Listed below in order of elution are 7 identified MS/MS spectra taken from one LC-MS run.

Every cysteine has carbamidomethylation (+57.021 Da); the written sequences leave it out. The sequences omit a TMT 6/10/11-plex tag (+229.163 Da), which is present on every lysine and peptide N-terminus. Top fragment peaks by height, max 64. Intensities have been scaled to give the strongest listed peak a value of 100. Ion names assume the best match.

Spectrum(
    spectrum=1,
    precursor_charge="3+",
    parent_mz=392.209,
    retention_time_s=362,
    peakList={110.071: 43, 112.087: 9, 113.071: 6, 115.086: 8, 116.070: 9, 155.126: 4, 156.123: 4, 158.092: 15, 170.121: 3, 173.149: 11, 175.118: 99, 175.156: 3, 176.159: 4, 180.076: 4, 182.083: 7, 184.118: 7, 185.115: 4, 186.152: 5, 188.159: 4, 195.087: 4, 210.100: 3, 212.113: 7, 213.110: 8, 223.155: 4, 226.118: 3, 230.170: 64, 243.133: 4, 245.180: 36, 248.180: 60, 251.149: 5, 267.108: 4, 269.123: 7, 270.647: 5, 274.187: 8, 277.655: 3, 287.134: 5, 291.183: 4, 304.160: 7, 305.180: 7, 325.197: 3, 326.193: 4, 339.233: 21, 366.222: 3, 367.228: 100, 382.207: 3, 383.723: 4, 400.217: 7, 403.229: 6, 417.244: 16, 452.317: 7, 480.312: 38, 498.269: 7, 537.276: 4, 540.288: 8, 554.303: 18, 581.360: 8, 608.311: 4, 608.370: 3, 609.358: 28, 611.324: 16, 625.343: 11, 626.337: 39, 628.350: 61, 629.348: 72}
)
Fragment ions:
175.12	y1 +R
274.19	y2 +V
403.23	y3 +E
540.29	y4 +H
270.65	y4^2+
367.23	b1 +H
184.12	b1^2+
498.27	b2 +M
158.09	y1-NH3
339.23	a1
110.07	imm(H)
112.09	imm(R-NH3)
230.17	intact tag
Sequences that fit:
* HMHHEVR	98%
Modifications: only the fixed ones
Monoisotopic mass: 1173.6028 Da
Bond coverage: 6 of 6

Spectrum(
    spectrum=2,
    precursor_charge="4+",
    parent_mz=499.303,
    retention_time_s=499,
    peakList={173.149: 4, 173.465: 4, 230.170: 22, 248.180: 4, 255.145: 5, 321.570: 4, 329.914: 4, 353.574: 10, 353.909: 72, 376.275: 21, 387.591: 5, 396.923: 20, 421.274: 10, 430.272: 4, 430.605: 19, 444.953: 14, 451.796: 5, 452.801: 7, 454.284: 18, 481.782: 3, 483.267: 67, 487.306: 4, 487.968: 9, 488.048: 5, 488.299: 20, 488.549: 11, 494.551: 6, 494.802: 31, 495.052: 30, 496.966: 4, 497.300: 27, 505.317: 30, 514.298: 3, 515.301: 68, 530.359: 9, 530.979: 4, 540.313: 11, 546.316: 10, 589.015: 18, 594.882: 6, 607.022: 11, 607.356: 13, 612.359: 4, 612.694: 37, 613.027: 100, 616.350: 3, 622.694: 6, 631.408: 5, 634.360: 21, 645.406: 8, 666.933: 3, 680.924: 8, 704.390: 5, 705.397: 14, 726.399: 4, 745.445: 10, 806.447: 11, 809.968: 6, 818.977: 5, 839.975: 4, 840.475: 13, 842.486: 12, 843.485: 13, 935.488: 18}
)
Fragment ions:
376.28	y1 +K
505.32	y2 +E
634.36	y3 +E
705.40	y4 +A
806.45	y5 +T
935.49	y6 +E
704.39	y8^2+ +KD
530.36	b3^2+ +KKD
353.91	b3^3+
594.88	b4^2+ +E
396.92	b4^3+
645.41	b5^2+ +T
430.61	b5^3+
680.92	b6^2+ +A
454.28	b6^3+
745.45	b7^2+ +E
497.30	b7^3+
809.97	b8^2+ +E
540.31	b8^3+
487.31	y2-H2O
616.35	y3-H2O
494.80	prec-H2O^4+
495.05	prec-NH3^4+
230.17	intact tag
Sequences that fit:
* KKDETAEEK	99%
Modifications: only the fixed ones
Monoisotopic mass: 1993.1867 Da
Bond coverage: 7 of 8

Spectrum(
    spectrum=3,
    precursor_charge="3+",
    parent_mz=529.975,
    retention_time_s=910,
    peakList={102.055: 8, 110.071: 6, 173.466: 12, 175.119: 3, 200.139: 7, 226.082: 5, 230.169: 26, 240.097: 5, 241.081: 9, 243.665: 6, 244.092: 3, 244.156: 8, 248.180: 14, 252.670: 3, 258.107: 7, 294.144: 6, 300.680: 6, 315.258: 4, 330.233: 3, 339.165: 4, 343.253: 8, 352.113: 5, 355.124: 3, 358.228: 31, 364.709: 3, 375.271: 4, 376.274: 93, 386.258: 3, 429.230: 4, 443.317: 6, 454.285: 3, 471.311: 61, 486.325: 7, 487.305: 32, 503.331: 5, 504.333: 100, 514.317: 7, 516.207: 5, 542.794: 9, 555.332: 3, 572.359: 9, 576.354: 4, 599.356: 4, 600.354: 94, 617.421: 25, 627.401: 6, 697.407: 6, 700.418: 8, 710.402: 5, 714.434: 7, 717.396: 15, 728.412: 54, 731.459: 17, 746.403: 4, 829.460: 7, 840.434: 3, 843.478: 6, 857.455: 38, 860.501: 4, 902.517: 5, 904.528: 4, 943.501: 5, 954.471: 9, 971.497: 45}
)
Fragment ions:
376.27	y1 +K
504.33	y2 +Q
252.67	y2^2+
617.42	y3 +L
731.46	y4 +N
860.50	y5 +E
358.23	b1 +Q
471.31	b2 +L
600.35	b3 +E
728.41	b4 +Q
857.46	b5 +E
971.50	b6 +N
486.33	y2-H2O
487.31	y2-NH3
244.16	y2-NH3^2+
714.43	y4-NH3
843.48	y5-NH3
454.29	b2-NH3
710.40	b4-H2O
840.43	b5-NH3
954.47	b6-NH3
330.23	a1
443.32	a2
572.36	a3
700.42	a4
829.46	a5
943.50	a6
226.08	internal-EN-H2O
240.10	internal-EQ-H2O
244.09	internal-EN
258.11	internal-EQ
102.06	imm(E)
230.17	intact tag
Sequences that fit:
* QLEQENLQK	99%
Modifications: only the fixed ones
Monoisotopic mass: 1586.9034 Da
Bond coverage: 8 of 8

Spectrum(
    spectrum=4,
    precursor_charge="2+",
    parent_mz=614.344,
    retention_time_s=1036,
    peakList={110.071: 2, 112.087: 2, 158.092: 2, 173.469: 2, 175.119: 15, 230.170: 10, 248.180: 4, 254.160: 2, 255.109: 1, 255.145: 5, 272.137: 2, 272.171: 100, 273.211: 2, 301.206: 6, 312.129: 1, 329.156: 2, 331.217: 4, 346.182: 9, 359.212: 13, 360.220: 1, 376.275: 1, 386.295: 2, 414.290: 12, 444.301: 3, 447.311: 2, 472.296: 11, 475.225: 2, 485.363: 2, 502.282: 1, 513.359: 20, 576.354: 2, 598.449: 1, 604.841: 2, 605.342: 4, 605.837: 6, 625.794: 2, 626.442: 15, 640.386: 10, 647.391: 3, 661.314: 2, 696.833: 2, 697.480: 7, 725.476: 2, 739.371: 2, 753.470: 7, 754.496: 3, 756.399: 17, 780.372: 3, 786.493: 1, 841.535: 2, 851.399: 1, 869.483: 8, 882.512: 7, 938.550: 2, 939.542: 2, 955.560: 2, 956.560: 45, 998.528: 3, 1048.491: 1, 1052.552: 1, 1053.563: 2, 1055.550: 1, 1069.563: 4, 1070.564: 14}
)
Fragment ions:
175.12	y1 +R
346.18	y3 +GN
475.23	y4 +E
756.40	y7 +PAI
869.48	y8 +L
359.21	b1 +E
472.30	b2 +L
640.39	b4 +PA
753.47	b5 +I
882.51	b6 +E
158.09	y1-NH3
272.14	y2-NH3
329.16	y3-NH3
739.37	y7-NH3
331.22	a1
444.30	a2
725.48	a5
605.34	prec-H2O^2+
605.84	prec-NH3^2+
112.09	imm(R-NH3)
230.17	intact tag
Sequences that fit:
* ELPAIEGNR	90%
Modifications: only the fixed ones
Monoisotopic mass: 1226.6822 Da
Bond coverage: 6 of 8
Further peaks fit a co-eluting peptide: ALVIAGSDPR/2 at m/z 614.37, with y2 272.17, b2 414.29, b3 513.36, b4 626.44, b5 697.48, b6 754.50, b7 841.54, b8 956.56

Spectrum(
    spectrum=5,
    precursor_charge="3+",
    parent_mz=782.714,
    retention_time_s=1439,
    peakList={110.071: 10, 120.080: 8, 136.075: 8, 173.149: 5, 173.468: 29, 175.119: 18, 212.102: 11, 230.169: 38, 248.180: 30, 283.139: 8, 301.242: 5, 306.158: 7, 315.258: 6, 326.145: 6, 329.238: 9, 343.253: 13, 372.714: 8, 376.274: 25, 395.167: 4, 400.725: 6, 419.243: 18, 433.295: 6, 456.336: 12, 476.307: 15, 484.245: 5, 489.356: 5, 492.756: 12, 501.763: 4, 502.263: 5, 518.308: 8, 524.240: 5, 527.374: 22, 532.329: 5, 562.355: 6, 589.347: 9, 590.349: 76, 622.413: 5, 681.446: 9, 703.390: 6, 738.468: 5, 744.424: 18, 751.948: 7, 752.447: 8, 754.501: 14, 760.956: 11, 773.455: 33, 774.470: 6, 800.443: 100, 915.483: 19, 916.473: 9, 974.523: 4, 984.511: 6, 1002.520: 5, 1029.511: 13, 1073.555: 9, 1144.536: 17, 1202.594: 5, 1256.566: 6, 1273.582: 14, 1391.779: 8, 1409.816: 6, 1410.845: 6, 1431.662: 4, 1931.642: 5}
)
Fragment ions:
175.12	y1 +R
306.16	y2 +M
419.24	y3 +L
518.31	y4 +V
589.35	y5 +A
703.39	y6 +N
800.44	y7 +P
400.73	y7^2+
1029.51	y9 +ND
1144.54	y10 +D
1273.58	y11 +E
329.24	b1 +V
476.31	b2 +F
590.35	b3 +N
744.42	b5 +PG
915.48	b7 +GN
1002.52	b8 +S
1073.56	b9 +A
1202.59	b10 +E
1431.66	b12 +DN
1256.57	y11-NH3
984.51	b8-H2O
301.24	a1
562.36	a3
974.52	a8
212.10	internal-NP
283.14	internal-PNA
326.15	internal-NPGG
120.08	imm(F)
230.17	intact tag
Sequences that fit:
* VFNPGGNSAEDNDPNAVLMR	99%
Modifications: only the fixed ones
Monoisotopic mass: 2345.1273 Da
Bond coverage: 17 of 19

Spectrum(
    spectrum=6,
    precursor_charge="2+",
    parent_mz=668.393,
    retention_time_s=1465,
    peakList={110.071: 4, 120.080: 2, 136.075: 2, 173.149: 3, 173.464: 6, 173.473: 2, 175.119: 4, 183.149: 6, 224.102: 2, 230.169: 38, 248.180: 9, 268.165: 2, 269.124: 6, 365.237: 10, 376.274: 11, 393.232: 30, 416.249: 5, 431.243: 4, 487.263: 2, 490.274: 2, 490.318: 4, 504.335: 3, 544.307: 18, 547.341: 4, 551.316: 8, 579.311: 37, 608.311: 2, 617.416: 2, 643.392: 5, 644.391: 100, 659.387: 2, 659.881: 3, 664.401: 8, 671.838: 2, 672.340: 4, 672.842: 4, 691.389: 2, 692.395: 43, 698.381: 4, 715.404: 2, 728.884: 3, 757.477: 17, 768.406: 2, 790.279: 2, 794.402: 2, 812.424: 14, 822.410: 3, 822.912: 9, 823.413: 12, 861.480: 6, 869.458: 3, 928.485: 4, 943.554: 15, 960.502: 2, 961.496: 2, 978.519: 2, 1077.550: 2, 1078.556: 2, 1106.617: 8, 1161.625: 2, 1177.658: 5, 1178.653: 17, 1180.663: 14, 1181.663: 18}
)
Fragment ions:
376.27	y1 +K
490.32	y2 +N
547.34	y3 +G
644.39	y4 +P
757.48	y5 +L
943.55	y6 +W
393.23	b1 +Y
579.31	b2 +W
692.40	b3 +L
365.24	a1
551.32	a2
664.40	a3
659.39	prec-H2O^2+
659.88	prec-NH3^2+
268.17	internal-LPG
269.12	internal-PGN
136.08	imm(Y)
230.17	intact tag
Sequences that fit:
* YWLPGNK	99%
Modifications: only the fixed ones
Monoisotopic mass: 1334.7753 Da
Bond coverage: 6 of 6

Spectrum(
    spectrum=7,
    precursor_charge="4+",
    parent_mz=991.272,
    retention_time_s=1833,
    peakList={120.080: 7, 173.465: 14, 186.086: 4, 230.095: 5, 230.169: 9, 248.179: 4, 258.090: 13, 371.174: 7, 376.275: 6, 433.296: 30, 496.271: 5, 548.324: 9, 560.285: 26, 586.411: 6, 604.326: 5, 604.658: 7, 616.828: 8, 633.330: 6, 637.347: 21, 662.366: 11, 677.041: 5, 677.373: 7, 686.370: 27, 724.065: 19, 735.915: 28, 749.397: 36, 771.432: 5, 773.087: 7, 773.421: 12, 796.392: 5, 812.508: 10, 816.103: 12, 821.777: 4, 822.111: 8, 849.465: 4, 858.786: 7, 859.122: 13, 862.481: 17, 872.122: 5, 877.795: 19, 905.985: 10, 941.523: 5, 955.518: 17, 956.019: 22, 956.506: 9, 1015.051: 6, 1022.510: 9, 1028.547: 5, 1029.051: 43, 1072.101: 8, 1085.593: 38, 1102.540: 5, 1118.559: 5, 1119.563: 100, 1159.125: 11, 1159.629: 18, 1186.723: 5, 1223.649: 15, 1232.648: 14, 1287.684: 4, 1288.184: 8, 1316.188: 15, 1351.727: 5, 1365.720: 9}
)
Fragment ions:
376.28	y1 +K
433.30	y2 +G
548.32	y3 +D
662.37	y4 +N
749.40	y5 +S
862.48	y6 +I
1022.51	y7 +C
1119.56	y8 +P
560.29	y8^2+
1232.65	y9 +L
616.83	y9^2+
496.27	b2 +EH
633.33	b3 +H
796.39	b4 +Y
735.92	b8^2+
905.99	b11^2+ +PEN
604.33	b11^3+
955.52	b12^2+ +V
637.35	b12^3+
1029.05	b13^2+ +F
686.37	b13^3+
1085.59	b14^2+ +I
724.07	b14^3+
1159.13	b15^2+ +F
773.09	b15^3+
1223.65	b16^2+ +E
816.10	b16^3+
1287.68	b17^2+ +Q
858.79	b17^3+
1316.19	b18^2+ +G
877.80	b18^3+
1365.72	b19^2+ +V
1102.54	y8-NH3
186.09	internal-QG
230.10	internal-PC-CO
258.09	internal-PC
371.17	internal-LPC
120.08	imm(F)
230.17	intact tag
604.66	b11^3+ M+1
773.42	b15^3+ M+1
859.12	b17^3+ M+1
956.02	b12^2+ M+1
1159.63	b15^2+ M+1
1288.18	b17^2+ M+1
Sequences that fit:
* EHHYFGLKPENVFIFEQGVLPCISNDGK	99%
Modifications: only the fixed ones
Monoisotopic mass: 3961.0805 Da
Bond coverage: 21 of 27

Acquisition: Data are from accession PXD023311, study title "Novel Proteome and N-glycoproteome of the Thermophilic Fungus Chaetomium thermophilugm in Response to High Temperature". The sample was obtained from Thermochaetoides thermophila. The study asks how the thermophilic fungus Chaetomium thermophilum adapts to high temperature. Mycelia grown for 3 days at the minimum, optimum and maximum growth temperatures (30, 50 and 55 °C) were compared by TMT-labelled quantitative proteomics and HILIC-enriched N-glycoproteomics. Experimental condition: strain: CGMCC 3.17990; material: mycelium; medium: CCM medium; time: 3 days growth; temperature: 30, 50 and 55 °C mixed in one TMT set; fraction: 11. Enzyme: trypsin. Fragment spectra were generated by HCD and measured on Q Exactive Plus.